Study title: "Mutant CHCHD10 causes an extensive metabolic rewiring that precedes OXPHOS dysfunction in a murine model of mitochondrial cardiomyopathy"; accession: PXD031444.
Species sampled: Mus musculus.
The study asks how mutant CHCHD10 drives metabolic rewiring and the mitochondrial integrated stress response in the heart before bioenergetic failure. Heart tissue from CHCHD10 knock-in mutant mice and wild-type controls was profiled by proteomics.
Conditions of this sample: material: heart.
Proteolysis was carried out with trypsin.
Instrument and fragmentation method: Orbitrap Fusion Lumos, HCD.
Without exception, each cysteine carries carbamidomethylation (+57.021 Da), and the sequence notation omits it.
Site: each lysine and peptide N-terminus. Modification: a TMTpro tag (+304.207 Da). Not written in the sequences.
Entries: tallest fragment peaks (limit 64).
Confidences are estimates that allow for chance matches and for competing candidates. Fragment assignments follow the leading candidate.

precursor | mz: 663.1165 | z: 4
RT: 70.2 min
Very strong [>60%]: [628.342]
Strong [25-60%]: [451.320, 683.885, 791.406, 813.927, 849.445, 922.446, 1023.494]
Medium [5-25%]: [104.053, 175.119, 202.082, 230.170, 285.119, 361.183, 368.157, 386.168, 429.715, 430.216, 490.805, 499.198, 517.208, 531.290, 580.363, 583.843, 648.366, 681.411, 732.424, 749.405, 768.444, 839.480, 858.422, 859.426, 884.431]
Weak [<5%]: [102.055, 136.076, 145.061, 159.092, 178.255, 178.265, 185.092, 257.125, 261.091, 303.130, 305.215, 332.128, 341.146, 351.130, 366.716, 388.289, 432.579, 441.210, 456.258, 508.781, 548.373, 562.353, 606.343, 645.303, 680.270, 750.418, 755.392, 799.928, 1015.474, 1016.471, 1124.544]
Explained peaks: 451.320 y1, 580.363 y2, 681.411 y3, 768.444 y4, 839.480 y5, 490.805 b3 2+, 583.843 b4 2+, 648.366 b5 2+, 683.885 b6 2+, 749.405 b7 2+, 813.927 b8 2+, 849.445 b9 2+, 562.353 y2-H2O, 332.128 internal-EAM, 102.055 imm. E, 104.053 imm. M, 159.092 imm. W, 305.215 whole tag
Top hit: EKNWEAMEALASTEK (0.99)
Theoretical neutral mass: 2648.4301 Da
Precursor mass error: +2.5 ppm
Explained intensity: 36%
Bonds covered: 12 of 14
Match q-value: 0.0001
Measured neutral mass: 2648.437 Da